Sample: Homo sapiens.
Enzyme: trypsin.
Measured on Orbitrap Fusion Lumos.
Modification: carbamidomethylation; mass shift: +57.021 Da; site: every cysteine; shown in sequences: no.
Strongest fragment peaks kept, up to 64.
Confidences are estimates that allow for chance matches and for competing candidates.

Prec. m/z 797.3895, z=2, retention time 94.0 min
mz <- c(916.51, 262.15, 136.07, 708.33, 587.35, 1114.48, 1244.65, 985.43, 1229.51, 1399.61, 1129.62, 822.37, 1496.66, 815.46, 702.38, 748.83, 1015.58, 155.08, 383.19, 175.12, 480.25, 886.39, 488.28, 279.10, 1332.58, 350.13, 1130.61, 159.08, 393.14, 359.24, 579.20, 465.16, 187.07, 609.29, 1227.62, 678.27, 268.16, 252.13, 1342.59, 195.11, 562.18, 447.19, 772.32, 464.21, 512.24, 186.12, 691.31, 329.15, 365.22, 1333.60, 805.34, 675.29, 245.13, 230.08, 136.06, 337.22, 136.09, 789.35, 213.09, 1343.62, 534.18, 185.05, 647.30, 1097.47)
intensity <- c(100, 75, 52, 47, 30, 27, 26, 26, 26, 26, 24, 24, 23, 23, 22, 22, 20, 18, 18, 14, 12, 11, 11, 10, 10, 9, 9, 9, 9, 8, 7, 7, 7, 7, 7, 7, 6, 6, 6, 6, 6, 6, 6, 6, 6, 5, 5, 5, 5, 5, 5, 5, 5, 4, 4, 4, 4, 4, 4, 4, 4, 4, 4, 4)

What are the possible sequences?
DAYDNVTLDVELAR (prob. 99%)

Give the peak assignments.
imm. Y 136.07
a2+ 159.08
y1+ 175.12
b2+ 187.07
int(DN) 230.08
int(YD) 279.10
int(DNV) 329.15
b3+ 350.13
y3+ 359.24
int(YDN) 393.14
b4+ 465.16
y4+ 488.28
b5+ 579.20
y5+ 587.35
b6+ 678.27
y6+ 702.38
y7+ 815.46
y8+ 916.51
y9+ 1015.58
y10+ 1129.62
y11-NH3+ 1227.62
y11+ 1244.65

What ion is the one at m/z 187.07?
The peak at m/z 187.07 comes from b2+, that is, the first 2 residues (DA), charge 1+.

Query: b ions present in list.
b2, b3, b4, b5 and b6.